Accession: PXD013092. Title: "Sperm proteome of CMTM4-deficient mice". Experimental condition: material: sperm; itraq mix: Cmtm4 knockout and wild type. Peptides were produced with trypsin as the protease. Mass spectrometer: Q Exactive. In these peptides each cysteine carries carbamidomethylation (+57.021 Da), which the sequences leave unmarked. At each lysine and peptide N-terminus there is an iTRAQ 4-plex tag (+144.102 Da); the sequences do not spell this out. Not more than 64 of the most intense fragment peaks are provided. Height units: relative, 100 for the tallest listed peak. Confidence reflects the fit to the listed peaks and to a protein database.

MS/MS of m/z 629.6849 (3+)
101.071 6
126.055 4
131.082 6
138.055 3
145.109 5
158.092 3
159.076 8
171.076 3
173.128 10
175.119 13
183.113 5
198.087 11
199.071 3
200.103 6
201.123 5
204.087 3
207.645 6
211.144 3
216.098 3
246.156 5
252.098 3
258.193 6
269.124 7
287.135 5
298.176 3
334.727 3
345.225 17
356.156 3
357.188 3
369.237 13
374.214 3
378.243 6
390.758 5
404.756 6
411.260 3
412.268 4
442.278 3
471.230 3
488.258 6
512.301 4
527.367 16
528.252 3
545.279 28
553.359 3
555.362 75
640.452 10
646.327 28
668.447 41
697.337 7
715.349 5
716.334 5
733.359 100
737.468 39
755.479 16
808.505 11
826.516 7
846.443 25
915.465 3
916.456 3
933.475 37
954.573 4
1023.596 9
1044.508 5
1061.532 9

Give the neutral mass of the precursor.
1886.033 Da, obtained as 3 × (m/z − 1.00728).

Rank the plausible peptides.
{"ISPLLSAQSISTGNQAR": "very high"}

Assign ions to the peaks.
101.071 = imm. Q, 131.082 = internal SA-CO, 145.109 = intact tag, 158.092 = y(1)-NH3, 159.076 = internal SA, 173.128 = internal LS-CO, 175.119 = y(1), 183.113 = internal LS-H2O, 198.087 = internal QS-H2O, 200.103 = internal AQ, 201.123 = internal LS, 211.144 = internal PL, 216.098 = internal QS, 246.156 = y(2), 258.193 = b(1), 269.124 = internal SAQ-H2O, 287.135 = internal SAQ, 298.176 = internal SPL, 345.225 = b(2), 357.188 = y(3)-NH3, 374.214 = y(3), 411.260 = internal SPLL, 442.278 = b(3), 471.230 = y(4)-NH3, 488.258 = y(4), 527.367 = a(4), 528.252 = y(5)-NH3, 545.279 = y(5), 555.362 = b(4), 640.452 = a(5), 646.327 = y(6), 668.447 = b(5), 715.349 = y(7)-H2O, 716.334 = y(7)-NH3, 733.359 = y(7), 737.468 = b(6)-H2O, 755.479 = b(6), 808.505 = b(7)-H2O, 826.516 = b(7), 846.443 = y(8), 915.465 = y(9)-H2O, 916.456 = y(9)-NH3, 933.475 = y(9), 954.573 = b(8), 1023.596 = b(9)-H2O, 1044.508 = y(10)-NH3, 1061.532 = y(10)

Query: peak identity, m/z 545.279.
At m/z 545.279: y(5), corresponding to the last 5 residues (GNQAR), charge 1+.